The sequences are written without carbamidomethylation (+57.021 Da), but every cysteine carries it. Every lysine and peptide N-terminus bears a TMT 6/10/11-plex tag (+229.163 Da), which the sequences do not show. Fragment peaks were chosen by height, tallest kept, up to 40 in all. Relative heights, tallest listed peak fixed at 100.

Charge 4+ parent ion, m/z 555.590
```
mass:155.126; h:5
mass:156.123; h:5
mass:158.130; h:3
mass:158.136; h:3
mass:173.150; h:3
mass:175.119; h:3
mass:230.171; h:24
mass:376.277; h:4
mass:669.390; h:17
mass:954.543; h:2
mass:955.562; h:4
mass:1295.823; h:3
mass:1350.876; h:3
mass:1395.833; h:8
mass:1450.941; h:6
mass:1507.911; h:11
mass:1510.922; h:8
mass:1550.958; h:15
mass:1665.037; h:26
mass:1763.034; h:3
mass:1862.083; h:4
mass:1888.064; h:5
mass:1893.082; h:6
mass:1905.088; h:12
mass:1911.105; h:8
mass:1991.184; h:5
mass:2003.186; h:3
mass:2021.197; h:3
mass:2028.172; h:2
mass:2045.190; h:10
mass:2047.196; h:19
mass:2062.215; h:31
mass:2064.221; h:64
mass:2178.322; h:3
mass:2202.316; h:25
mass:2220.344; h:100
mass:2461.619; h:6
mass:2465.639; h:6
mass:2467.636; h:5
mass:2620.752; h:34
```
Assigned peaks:
230.171 cleaved tag
669.390 b4+
1550.958 y7+
376.277 y1+
1763.034 y9+
1350.876 y5+
ID: ARPDAEKKEMK
Conf.: strong, 90%
Matched intensity: 13%; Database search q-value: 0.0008; Protein match: Actin-related protein 2/3 complex subunit 2 (ARPC2, O15144); Residues: 280-290; Organism: Homo sapiens; Measured neutral mass: 2218.331 Da; Stretches of unproven order: A1-R2, P3-D4, A5-E6, K7-M10

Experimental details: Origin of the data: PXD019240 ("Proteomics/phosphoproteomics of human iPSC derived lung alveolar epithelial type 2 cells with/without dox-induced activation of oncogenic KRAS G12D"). This one is from Homo sapiens. The sample: strain: iPSC line with NKX2-1 GFP and SFTPC tdTomato reporters; material: iPSC-derived alveolar epithelial type 2 cells; genotype: doxycycline-inducible KRAS G12D in AAVS1; extract: whole proteome; tmt mix: doxycycline vs vehicle. Proteins were digested with trypsin. Instrument: Q Exactive HF-X. Processing: isotope clusters collapsed and converted to charge 1; other peaks left as measured.